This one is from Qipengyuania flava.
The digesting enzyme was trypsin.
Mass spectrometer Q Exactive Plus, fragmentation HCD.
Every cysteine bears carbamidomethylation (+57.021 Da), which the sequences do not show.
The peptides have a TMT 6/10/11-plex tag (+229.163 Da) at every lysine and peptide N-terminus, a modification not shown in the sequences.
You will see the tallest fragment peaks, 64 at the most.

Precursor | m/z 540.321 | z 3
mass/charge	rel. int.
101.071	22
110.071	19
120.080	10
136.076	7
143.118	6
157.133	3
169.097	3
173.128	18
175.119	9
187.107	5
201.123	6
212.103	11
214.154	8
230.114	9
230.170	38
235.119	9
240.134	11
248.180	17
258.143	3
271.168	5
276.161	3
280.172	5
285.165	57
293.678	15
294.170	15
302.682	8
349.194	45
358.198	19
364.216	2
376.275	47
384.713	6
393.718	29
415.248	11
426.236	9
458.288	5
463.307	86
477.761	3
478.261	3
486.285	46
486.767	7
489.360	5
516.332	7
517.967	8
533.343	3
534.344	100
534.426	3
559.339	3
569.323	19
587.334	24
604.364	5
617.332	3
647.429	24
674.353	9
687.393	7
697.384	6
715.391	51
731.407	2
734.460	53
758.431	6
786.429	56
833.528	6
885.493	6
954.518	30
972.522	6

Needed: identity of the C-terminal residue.
Lysine, symbol K.

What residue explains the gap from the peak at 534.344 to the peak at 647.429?
The residue mass of leucine or isoleucine (L/I) is 113.084, which matches the gap of 113.085.

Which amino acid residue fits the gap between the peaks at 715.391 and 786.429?
The interval measures 71.038 and matches alanine (A), residue mass 71.037.

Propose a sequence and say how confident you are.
{"GAGATQAVSIASK": "99%"}

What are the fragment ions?
  101.071 immonium Q
  169.097 internal-VS-H2O
  173.128 internal-SI-CO
  187.107 internal-VS
  201.123 internal-SI
  212.103 internal-TQ-H2O
  230.114 internal-TQ
  230.170 tag ion
  240.134 internal-AVS-H2O
  258.143 internal-AVS
  376.275 y1
  415.248 b3
  458.288 a4
  463.307 y2
  486.285 b4
  516.332 y3-H2O
  534.344 y3
  559.339 a5
  569.323 b5-H2O
  587.334 b5
  647.429 y4
  687.393 a6
  697.384 b6-H2O
  715.391 b6
  734.460 y5
  758.431 a7
  786.429 b7
  833.528 y6
  885.493 b8
  954.518 b9-H2O
  972.522 b9

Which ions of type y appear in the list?
y1, y2, y3, y4, y5 and y6.